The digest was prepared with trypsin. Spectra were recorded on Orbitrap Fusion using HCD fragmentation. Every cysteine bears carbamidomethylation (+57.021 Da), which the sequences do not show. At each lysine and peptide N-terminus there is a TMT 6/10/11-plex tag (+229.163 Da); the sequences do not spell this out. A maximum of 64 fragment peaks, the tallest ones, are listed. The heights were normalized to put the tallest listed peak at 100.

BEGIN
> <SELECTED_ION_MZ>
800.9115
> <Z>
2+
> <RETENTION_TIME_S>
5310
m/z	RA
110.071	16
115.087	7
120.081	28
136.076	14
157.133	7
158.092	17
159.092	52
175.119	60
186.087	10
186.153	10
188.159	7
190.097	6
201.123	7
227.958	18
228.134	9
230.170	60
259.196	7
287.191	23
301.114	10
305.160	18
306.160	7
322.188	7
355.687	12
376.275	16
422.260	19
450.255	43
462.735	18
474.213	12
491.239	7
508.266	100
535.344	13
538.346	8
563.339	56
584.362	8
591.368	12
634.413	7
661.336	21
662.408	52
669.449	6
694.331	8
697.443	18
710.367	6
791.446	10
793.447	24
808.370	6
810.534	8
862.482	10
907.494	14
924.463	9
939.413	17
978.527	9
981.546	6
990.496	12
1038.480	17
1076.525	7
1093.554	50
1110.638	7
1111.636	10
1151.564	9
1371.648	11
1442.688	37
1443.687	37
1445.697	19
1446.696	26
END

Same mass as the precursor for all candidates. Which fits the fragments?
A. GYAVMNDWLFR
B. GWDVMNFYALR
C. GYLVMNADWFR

C (GYLVMNADWFR).

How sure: very strong
Annotated peaks: 120.081 is imm. F; 136.076 is imm. Y; 158.092 is y1-NH3; 159.092 is imm. W; 175.119 is y1; 186.087 is internal NA; 230.170 is tag ion; 259.196 is a1; 287.191 is b1; 301.114 is internal NAD; 305.160 is y2-NH3; 322.188 is y2; 422.260 is a2; 450.255 is b2; 491.239 is y3-NH3; 508.266 is y3; 535.344 is a3; 563.339 is b3; 634.413 is a4; 662.408 is b4; 694.331 is y5; 793.447 is b5; 808.370 is y6; 907.494 is b6; 939.413 is y7; 978.527 is b7; 1038.480 is y8; 1076.525 is b8-NH3; 1093.554 is b8; 1151.564 is y9